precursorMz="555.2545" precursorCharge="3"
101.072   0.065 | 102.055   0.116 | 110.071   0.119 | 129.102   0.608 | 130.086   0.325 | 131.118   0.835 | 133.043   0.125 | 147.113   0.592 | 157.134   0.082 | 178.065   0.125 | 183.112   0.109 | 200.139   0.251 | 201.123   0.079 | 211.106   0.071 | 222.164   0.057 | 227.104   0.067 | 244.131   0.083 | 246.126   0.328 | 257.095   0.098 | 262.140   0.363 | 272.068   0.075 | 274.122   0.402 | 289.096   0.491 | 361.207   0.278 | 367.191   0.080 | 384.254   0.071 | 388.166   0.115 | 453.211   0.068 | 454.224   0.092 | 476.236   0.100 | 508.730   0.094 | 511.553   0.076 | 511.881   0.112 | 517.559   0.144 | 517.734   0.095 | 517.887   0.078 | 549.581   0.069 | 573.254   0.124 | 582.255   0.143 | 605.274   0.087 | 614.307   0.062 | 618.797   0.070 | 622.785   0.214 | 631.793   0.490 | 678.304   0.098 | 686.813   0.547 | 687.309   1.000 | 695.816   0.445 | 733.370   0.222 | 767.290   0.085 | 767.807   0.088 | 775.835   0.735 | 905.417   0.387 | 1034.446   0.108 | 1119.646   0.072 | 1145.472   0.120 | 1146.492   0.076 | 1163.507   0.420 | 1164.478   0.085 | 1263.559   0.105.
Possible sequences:
1) LC[Carbamidomethyl]QVEEGDKEDVDK (high)
Modified residues: carbamidomethylation on C2
Molecular formula: C67H110N18O29S
Calculated mass: 1662.7407 Da
Mass error: +0.6 ppm
Explained intensity: 75%
Bond coverage: 12 of 13
Organism: Homo sapiens
Order not shown by the fragments: G7-D8
Interpreted peaks:
| m/z | ion |
|---|---|
| 101.072 | imm. Q |
| 102.055 | imm. E |
| 129.102 | y1-H2O |
| 130.086 | y1-NH3 |
| 133.043 | imm. C(cam) |
| 147.113 | y1 |
| 244.131 | y2-H2O |
| 246.126 | a2 |
| 262.140 | y2 |
| 274.122 | b2 |
| 289.096 | internal-C[Carbamidomethyl]Q |
| 361.207 | y3 |
| 367.191 | y6(2+) |
| 388.166 | internal-C[Carbamidomethyl]QV |
| 453.211 | y8(2+) |
| 476.236 | y4 |
| 508.730 | y9-H2O(2+) |
| 517.559 | y13(3+) |
| 517.734 | y9(2+) |
| 549.581 | precursor-NH3(3+) |
| 573.254 | y10-H2O(2+) |
| 582.255 | y10(2+) |
| 605.274 | y5 |
| 622.785 | y11-H2O(2+) |
| 631.793 | y11(2+) |
| 686.813 | y12-H2O(2+) |
| 687.309 | y12-NH3(2+) |
| 695.816 | y12(2+) |
| 733.370 | y6 |
| 775.835 | y13(2+) |
| 905.417 | y8 |
| 1034.446 | y9 |
| 1146.492 | y10-NH3 |
| 1163.507 | y10 |

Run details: The sample was sourced from Homo sapiens. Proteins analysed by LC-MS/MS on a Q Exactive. Experimental condition: method: Q Exactive, LC-MS/MS. Fragmentation | HCD.